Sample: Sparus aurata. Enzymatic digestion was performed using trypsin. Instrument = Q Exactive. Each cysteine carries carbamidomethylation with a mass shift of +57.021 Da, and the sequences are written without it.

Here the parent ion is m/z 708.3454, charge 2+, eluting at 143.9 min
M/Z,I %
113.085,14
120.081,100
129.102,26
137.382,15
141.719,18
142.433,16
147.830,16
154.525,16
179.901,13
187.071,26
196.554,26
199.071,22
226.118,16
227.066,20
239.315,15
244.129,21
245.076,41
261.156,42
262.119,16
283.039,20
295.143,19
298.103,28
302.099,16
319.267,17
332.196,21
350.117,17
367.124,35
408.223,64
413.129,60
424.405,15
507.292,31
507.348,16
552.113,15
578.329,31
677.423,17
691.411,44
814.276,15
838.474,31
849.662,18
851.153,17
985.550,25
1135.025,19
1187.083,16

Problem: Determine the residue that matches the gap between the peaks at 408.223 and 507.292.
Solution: The residue matching the gap of 99.069 is valine (V), residue mass 99.068.

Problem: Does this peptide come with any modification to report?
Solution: None.

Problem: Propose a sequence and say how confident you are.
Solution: EDADFFLAVFNK
Conf.: firm

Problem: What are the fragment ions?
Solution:
120.081  immonium F
129.102  y1-H2O
187.071  int DA
227.066  b2-H2O
244.129  y2-NH3
245.076  b2
261.156  y2
262.119  int FN
295.143  int FF
298.103  b3-H2O
302.099  int DAD
332.196  int FLA
408.223  y3
413.129  b4-H2O
507.292  y4
578.329  y5
691.411  y6
838.474  y7
985.550  y8

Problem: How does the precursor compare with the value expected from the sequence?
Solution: Theoretical m/z = 708.3457, thus error = -0.4 ppm.